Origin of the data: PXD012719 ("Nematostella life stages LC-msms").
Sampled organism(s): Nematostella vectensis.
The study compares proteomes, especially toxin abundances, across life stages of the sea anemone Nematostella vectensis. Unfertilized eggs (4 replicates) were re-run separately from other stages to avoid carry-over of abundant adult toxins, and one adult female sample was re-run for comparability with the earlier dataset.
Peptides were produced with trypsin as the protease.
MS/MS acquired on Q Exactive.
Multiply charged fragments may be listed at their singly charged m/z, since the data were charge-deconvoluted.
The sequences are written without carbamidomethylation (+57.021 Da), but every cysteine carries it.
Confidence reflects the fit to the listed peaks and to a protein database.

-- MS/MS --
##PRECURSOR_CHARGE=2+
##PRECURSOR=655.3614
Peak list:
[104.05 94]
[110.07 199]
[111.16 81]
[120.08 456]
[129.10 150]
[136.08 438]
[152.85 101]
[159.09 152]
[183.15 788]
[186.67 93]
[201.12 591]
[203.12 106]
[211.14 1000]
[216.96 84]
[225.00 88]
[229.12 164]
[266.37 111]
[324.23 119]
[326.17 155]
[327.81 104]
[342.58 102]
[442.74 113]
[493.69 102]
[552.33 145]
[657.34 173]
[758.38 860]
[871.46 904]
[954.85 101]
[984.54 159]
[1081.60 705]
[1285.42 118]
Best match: DLPLLTSTFFR [secure]
PTMs: none | Molecular formula: C62H96N14O17 | Calculated monoisotopic mass: 1308.7078 Da | Mass error: +0.4 ppm | Explained intensity: 73% | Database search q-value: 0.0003 | Protein: Uncharacterized protein (NEMVEDRAFT_v1g181820, A7RTR9) | Residues: 317-327 | Organism: Nematostella vectensis | Order taken from the database: D1-L2, S7-R11
Fragment ions: 657.34 y5; 758.38 y6; 871.46 y7; 984.54 y8; 1081.60 y9; 229.12 b2; 326.17 b3; 552.33 b5; 201.12 a2; 183.15 internal LP-CO; 211.14 internal LP; 324.23 internal LPL; 120.08 F immonium